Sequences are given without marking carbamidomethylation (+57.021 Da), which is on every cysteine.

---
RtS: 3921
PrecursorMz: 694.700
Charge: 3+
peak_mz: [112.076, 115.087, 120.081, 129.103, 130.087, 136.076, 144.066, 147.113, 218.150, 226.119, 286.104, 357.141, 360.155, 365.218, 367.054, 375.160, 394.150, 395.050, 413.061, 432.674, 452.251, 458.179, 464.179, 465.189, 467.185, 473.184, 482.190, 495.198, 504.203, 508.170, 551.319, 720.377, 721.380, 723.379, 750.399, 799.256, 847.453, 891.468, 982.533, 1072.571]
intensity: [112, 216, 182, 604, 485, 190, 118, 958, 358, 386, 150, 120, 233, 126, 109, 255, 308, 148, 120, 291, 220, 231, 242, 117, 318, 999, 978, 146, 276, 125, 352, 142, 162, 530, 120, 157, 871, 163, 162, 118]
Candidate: RPLSGPDVSTPQPGSLTSGTK [strong]
PTMs: none
Explained intensity: 35%
Bonds covered: 5 of 20
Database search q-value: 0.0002
Source protein: Serine/threonine-protein kinase PAK 4 (Pak4, Q8BTW9)
Residues: 178-198
Observed mass: 2081.078 Da
Residues the ladder does not order: R1-D7, V8-T10, P11-Q12, G14-T20
Assignments:
* 129.10 = y1-H2O
* 130.09 = y1-NH3
* 147.11 = y1
* 357.14 = int SGPD
* 452.25 = int PLSGP
* 723.38 = b7
* 750.40 = y8
* 847.45 = y9
* 891.47 = b9-H2O
* 1072.57 = y11

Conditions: Derived from Mus musculus. The protease used was trypsin. Note that fragmentation was by HCD.